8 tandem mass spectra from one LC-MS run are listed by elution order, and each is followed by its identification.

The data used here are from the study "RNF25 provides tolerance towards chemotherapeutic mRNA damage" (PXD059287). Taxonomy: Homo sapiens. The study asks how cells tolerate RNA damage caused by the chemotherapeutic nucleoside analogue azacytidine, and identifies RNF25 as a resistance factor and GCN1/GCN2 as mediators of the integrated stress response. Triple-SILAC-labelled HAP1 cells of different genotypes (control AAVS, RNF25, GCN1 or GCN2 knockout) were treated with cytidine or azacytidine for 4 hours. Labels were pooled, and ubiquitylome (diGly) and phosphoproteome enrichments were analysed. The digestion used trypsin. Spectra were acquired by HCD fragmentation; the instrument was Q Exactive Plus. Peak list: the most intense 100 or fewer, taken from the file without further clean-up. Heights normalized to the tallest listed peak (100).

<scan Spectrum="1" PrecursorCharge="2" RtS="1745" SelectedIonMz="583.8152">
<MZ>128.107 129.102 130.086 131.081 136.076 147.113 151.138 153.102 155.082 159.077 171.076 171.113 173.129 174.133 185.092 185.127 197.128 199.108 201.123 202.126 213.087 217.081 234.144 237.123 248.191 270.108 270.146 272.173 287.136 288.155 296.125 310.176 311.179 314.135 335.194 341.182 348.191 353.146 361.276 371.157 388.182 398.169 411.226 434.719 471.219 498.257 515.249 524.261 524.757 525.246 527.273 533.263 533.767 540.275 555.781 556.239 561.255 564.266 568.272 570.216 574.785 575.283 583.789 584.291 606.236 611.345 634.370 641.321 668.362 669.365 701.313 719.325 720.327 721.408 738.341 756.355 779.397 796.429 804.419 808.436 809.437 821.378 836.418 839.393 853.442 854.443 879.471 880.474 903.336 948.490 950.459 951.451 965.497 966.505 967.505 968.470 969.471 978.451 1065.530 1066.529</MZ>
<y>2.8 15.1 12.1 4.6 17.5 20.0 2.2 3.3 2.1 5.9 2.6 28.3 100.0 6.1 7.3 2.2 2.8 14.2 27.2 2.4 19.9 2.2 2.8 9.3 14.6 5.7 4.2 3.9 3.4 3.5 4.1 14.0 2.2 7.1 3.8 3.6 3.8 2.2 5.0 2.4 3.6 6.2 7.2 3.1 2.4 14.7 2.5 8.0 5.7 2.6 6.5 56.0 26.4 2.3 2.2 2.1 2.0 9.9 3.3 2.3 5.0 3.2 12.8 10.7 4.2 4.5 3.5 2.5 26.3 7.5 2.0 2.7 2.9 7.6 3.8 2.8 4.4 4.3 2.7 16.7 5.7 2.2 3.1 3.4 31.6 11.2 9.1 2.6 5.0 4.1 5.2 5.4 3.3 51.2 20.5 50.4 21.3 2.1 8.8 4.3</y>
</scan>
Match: TVSASSTGDLPK[Label:2H(4)]
Probability: 99%
Runners-up: -
Mods: a SILAC label on K12
Monoisotopic mass: 1165.6128 Da
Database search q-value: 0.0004
Assignments: 151.138: y1; 173.129: a2; 174.133: a2+i; 201.123: b2; 202.126: b2+i; 248.191: y2; 270.146: b3-H2O; 288.155: b3; 341.182: b4-H2O; 361.276: y3; 515.249: b6-H2O; 533.263: b6; 634.370: y6; 721.408: y7; 808.436: y8; 809.437: y8+i; 879.471: y9; 880.474: y9+i; 948.490: y10-H2O; 966.505: y10; 967.505: y10+i

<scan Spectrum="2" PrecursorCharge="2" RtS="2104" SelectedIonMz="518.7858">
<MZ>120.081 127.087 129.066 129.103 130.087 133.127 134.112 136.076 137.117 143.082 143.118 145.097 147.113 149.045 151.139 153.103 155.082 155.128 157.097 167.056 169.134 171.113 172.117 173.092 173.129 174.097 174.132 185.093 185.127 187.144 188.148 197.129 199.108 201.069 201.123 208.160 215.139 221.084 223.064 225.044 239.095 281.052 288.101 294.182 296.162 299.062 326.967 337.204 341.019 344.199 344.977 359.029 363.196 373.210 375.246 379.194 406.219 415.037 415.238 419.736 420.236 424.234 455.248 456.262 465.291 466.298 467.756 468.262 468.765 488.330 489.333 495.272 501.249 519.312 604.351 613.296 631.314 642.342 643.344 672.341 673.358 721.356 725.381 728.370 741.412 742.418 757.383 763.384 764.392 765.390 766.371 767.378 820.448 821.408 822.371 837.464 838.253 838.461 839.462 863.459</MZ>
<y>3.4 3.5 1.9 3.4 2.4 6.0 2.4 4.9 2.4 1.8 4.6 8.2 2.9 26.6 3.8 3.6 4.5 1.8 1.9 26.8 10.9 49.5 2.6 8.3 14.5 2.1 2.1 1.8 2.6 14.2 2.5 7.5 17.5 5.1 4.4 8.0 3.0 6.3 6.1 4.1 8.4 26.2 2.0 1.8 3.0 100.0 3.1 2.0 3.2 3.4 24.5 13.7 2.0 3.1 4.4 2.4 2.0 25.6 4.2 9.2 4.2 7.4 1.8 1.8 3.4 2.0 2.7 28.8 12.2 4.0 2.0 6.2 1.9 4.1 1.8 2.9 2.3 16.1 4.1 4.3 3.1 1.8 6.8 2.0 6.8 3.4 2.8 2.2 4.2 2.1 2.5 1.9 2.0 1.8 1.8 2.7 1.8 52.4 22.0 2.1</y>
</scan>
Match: TPPVFASEGK[Label:2H(4)]
Probability: 99%
Runners-up: -
Mods: a SILAC label on K10
Monoisotopic mass: 1035.5539 Da
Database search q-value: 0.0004
Assignments: 120.081: imm F; 133.127: y1-H2O; 134.112: y1-NH3; 151.139: y1; 171.113: a2; 172.117: a2+i; 199.108: b2; 208.160: y2; 294.182: int. PPV; 296.162: b3; 337.204: y3; 344.199: int. PVF; 406.219: y4-H2O; 415.238: int. PVFA; 419.736: y8²⁺; 420.236: y8²⁺+i; 424.234: y4; 468.262: y9²⁺; 468.765: y9²⁺+i; 495.272: y5; 631.314: int. PVFASE; 642.342: y6; 643.344: y6+i; 741.412: y7; 742.418: y7+i; 820.448: y8-H2O; 838.461: y8; 839.462: y8+i

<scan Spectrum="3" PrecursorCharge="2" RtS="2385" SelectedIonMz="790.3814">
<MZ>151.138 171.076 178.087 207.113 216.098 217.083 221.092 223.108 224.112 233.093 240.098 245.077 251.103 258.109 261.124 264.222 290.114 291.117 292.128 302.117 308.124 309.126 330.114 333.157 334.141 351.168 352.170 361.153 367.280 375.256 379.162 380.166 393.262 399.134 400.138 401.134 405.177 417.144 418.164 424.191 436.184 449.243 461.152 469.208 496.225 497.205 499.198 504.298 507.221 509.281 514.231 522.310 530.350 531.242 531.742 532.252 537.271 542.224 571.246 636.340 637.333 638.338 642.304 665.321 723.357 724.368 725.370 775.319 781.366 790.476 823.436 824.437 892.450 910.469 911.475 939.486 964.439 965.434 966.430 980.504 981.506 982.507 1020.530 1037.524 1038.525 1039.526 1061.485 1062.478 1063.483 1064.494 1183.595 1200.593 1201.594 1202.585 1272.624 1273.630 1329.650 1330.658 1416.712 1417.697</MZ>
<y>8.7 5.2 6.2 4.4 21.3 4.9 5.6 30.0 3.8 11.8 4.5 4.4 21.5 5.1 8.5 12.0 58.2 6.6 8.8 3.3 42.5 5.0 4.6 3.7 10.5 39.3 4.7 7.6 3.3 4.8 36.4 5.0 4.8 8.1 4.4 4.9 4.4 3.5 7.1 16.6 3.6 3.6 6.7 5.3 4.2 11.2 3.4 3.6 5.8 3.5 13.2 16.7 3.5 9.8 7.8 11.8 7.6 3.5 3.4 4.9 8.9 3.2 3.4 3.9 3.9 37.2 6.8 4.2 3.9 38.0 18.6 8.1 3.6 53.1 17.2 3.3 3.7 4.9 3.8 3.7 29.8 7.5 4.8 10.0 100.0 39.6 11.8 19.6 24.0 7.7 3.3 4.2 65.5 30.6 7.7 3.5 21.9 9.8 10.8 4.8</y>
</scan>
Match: YSGAYGASVSDEELK[Label:2H(4)]
Probability: 90%
Runners-up: -
Mods: a SILAC label on K15
Monoisotopic mass: 1578.7351 Da
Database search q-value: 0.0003
Assignments: 151.138: y1; 216.098: int. SGA; 217.083: int. DE-CO; 221.092: int. YG; 223.108: a2; 224.112: a2+i; 233.093: b2-H2O; 245.077: int. DE; 251.103: b2; 264.222: y2; 290.114: b3-H2O; 291.117: b3-H2O+i; 292.128: int. GAY; 308.124: b3; 309.126: b3+i; 351.168: a4; 352.170: a4+i; 361.153: b4-H2O; 375.256: y3-H2O; 379.162: b4; 380.166: b4+i; 393.262: y3; 461.152: int. SDEE; 504.298: y4-H2O; 514.231: a5; 522.310: y4; 542.224: b5; 637.333: y5; 638.338: y5+i; 665.321: y13²⁺; 724.368: y6; 725.370: y6+i; 781.366: parent-H2O²⁺; 823.436: y7; 824.437: y7+i; 892.450: y8-H2O; 910.469: y8; 911.475: y8+i; 981.506: y9; 982.507: y9+i; 1038.525: y10; 1039.526: y10+i; 1201.594: y11; 1272.624: y12; 1273.630: y12+i; 1329.650: y13; 1330.658: y13+i

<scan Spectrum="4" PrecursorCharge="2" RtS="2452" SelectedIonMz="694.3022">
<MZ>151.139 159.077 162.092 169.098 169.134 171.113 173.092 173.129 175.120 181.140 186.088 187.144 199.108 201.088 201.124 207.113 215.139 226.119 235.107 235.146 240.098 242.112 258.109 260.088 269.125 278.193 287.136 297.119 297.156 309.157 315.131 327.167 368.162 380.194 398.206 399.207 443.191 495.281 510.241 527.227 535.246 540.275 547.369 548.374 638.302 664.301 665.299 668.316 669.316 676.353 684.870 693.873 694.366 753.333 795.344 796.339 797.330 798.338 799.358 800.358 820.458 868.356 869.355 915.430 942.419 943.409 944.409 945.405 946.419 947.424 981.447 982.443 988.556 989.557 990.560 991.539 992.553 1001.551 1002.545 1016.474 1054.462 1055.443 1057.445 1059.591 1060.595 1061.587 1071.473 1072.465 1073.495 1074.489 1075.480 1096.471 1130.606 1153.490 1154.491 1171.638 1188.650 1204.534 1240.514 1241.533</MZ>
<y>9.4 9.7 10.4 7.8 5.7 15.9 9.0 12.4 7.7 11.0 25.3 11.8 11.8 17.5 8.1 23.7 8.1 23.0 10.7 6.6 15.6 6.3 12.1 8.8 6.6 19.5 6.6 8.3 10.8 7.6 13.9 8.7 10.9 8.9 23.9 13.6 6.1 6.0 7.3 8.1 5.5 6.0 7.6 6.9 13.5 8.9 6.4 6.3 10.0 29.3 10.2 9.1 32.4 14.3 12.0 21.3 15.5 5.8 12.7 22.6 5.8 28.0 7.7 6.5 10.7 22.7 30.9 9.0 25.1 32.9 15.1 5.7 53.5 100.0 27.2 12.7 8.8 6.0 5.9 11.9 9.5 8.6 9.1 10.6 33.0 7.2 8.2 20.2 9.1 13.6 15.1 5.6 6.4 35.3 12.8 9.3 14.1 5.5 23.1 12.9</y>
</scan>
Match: FSGDLDDQTC[+125.0477]R[+6.0201]
Probability: 90%
Runners-up: -
Assignments: 181.140: y1; 207.113: a2; 235.107: b2; 368.162: y5-H2O²⁺; 510.241: y3; 638.302: y4; 753.333: y5; 868.356: y6; 869.355: y6+i; 981.447: y7; 982.443: y7+i; 1096.471: y8; 1153.490: y9; 1154.491: y9+i; 1240.514: y10

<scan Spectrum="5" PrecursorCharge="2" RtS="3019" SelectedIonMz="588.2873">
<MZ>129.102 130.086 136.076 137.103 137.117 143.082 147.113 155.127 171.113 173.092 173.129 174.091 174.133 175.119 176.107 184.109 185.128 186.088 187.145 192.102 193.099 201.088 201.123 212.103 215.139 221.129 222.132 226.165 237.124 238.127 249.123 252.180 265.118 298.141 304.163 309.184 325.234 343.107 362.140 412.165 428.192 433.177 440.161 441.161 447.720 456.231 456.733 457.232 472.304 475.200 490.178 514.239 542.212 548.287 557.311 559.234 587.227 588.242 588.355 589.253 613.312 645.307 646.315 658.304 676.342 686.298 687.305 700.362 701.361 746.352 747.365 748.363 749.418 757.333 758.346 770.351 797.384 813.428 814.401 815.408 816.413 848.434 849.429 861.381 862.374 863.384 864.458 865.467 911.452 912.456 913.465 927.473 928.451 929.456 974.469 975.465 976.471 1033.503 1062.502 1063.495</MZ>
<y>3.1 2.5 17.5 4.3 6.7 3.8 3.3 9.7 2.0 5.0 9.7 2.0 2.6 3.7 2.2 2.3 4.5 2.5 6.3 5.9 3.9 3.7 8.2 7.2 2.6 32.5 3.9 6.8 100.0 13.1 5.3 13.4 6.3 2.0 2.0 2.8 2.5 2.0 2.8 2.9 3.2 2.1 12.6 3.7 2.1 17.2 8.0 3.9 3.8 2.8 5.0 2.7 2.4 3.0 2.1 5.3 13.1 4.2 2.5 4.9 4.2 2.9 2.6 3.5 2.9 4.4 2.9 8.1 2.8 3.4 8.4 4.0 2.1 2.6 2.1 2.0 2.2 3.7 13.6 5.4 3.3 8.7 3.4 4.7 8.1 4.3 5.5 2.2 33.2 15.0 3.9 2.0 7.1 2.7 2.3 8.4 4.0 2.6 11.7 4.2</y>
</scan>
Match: TYPNC[+125.0477]FVAK[+8.0142]
Probability: 90%
Runners-up: -
Assignments: 136.076: imm Y; 137.117: y1-H2O; 155.127: y1; 226.165: y2; 237.124: a2; 238.127: a2+i; 265.118: b2; 325.234: y3; 440.161: int. PNC[+125.0477]; 441.161: int. PNC[+125.0477]+i; 447.720: y7-NH3²⁺; 456.231: y7²⁺; 456.733: y7²⁺+i; 457.232: y7²⁺+2i; 472.304: y4; 475.200: int. C[+125.0477]FV; 490.178: int. NC[+125.0477]F; 587.227: int. PNC[+125.0477]F; 686.298: int. PNC[+125.0477]FV; 687.305: int. PNC[+125.0477]FV+i; 700.362: y5; 701.361: y5+i; 757.333: int. PNC[+125.0477]FVA; 797.384: y6-NH3; 814.401: y6; 815.408: y6+i; 816.413: y6+2i; 911.452: y7; 912.456: y7+i; 913.465: y7+2i

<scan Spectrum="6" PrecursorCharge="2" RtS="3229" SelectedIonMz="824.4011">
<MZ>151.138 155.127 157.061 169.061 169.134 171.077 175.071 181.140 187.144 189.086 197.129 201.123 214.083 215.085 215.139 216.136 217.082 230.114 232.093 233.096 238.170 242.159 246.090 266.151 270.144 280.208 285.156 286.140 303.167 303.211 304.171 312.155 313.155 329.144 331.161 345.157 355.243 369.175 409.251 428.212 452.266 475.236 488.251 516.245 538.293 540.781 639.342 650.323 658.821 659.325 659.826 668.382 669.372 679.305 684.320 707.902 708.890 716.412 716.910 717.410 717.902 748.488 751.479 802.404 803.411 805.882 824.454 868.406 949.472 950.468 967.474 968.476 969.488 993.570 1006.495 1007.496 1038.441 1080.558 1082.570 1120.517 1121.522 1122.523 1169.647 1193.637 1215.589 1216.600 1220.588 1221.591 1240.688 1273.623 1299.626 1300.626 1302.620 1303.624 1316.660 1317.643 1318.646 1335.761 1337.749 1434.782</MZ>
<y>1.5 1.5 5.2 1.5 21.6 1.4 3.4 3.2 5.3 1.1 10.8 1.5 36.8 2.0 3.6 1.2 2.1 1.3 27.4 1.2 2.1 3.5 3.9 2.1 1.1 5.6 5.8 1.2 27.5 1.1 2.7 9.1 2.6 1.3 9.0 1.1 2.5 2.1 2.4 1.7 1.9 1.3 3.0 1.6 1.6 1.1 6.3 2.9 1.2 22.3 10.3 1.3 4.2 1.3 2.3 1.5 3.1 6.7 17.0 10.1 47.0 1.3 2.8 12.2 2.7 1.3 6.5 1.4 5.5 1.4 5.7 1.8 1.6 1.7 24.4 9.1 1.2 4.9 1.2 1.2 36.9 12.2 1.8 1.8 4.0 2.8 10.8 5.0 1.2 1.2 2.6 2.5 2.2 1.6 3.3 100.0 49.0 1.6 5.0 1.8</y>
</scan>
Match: SSGVPVDGFYTEEVR[Label:13C(6)]
Probability: 99%
Runners-up: -
Mods: a heavy SILAC label on R15
Monoisotopic mass: 1646.7883 Da
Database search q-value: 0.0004
Assignments: 157.061: b2-H2O; 169.134: int. VP-CO; 175.071: b2; 181.140: y1; 197.129: int. VP; 214.083: b3-H2O; 215.085: b3-H2O+i; 232.093: b3; 233.096: b3+i; 280.208: y2; 303.167: a4; 304.171: a4+i; 312.155: int. PVD; 313.155: int. PVD+i; 331.161: b4; 369.175: int. PVDG; 409.251: y3; 428.212: b5; 475.236: y7²⁺; 516.245: int. PVDGF; 538.293: y4; 639.342: y5; 650.323: y11-H2O²⁺; 659.325: y11²⁺; 659.826: y11²⁺+i; 679.305: int. PVDGFY; 802.404: y6; 803.411: y6+i; 949.472: y7; 950.468: y7+i; 1006.495: y8; 1007.496: y8+i; 1121.522: y9; 1122.523: y9+i; 1220.588: y10; 1221.591: y10+i; 1299.626: y11-H2O; 1300.626: y11-H2O+i; 1317.643: y11; 1318.646: y11+i

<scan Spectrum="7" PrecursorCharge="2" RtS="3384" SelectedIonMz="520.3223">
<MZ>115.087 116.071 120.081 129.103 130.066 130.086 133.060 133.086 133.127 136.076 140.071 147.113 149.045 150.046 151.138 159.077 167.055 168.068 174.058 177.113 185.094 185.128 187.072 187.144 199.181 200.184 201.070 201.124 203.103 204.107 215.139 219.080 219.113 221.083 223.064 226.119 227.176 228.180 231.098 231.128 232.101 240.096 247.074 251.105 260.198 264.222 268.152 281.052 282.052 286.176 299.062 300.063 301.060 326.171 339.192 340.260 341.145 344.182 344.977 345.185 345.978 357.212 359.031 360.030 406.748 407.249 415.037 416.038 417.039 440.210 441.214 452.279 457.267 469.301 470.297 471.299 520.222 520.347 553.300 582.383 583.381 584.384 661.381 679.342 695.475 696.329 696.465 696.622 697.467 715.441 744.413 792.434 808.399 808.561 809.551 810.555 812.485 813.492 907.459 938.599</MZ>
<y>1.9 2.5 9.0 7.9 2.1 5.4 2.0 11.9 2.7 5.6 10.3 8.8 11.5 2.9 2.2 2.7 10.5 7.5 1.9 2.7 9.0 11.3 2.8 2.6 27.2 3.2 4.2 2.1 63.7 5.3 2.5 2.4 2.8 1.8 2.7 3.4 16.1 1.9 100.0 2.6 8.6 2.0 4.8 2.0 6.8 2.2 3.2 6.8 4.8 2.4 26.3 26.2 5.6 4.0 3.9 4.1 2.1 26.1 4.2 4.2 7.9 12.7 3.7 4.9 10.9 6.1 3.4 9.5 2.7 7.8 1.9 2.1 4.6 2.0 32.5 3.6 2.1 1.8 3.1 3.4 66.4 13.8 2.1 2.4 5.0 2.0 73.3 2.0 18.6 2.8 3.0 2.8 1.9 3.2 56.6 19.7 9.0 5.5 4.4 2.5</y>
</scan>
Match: TEIIILATR[Label:13C(6)15N(4)]
Probability: 99%
Runners-up: -
Mods: a heavy SILAC label on R9
Monoisotopic mass: 1038.6313 Da
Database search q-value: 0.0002
Assignments: 185.128: y1; 199.181: int. II-CO; 200.184: int. II-CO+i; 203.103: a2; 204.107: a2+i; 227.176: int. II; 228.180: int. II+i; 231.098: b2; 232.101: b2+i; 286.176: y2; 326.171: b3-H2O; 340.260: int. III; 344.182: b3; 345.185: b3+i; 357.212: y3; 457.267: b4; 469.301: int. EIII; 470.297: y4; 471.299: y4+i; 583.381: y5; 584.384: y5+i; 696.465: y6; 697.467: y6+i; 809.551: y7; 810.555: y7+i; 938.599: y8

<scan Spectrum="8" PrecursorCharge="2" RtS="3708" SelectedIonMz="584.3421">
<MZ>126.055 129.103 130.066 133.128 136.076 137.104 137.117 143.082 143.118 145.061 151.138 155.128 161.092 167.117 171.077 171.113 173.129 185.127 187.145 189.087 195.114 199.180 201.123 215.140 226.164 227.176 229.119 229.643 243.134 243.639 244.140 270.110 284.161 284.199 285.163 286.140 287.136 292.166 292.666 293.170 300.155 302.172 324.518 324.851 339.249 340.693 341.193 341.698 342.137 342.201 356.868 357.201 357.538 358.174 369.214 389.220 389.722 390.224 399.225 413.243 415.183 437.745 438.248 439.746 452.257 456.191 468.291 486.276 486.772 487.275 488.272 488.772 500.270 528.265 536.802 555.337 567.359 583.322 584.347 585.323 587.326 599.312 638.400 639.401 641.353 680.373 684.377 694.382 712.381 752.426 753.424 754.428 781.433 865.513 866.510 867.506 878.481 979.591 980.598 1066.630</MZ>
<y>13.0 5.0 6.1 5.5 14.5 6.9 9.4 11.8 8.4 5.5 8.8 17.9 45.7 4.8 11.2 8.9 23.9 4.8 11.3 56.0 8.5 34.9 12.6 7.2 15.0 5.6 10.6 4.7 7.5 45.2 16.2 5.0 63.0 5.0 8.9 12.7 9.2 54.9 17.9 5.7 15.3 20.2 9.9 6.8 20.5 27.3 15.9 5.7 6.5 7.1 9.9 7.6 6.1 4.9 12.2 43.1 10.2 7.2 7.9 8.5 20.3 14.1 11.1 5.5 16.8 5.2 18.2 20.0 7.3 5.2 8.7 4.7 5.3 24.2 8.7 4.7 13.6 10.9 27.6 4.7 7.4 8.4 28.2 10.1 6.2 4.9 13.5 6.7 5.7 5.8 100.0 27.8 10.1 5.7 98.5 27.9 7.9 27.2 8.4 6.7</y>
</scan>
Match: TSIIDAVELAK[Label:13C(6)15N(2)]
Probability: 99%
Runners-up: -
Mods: a heavy SILAC label on K11
Monoisotopic mass: 1166.6638 Da
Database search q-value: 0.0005
Assignments: 137.117: y1-H2O; 155.128: y1; 161.092: a2; 171.077: b2-H2O; 189.087: b2; 226.164: y2; 284.161: b3-H2O; 285.163: b3-H2O+i; 286.140: int. DAV; 300.155: int. IDA; 302.172: b3; 339.249: y3; 342.201: int. IID; 399.225: int. IDAV; 413.243: int. IIDA; 415.183: int. DAVE; 468.291: y4; 567.359: y5; 638.400: y6; 639.401: y6+i; 753.424: y7; 754.428: y7+i; 866.510: y8; 867.506: y8+i; 979.591: y9; 980.598: y9+i; 1066.630: y10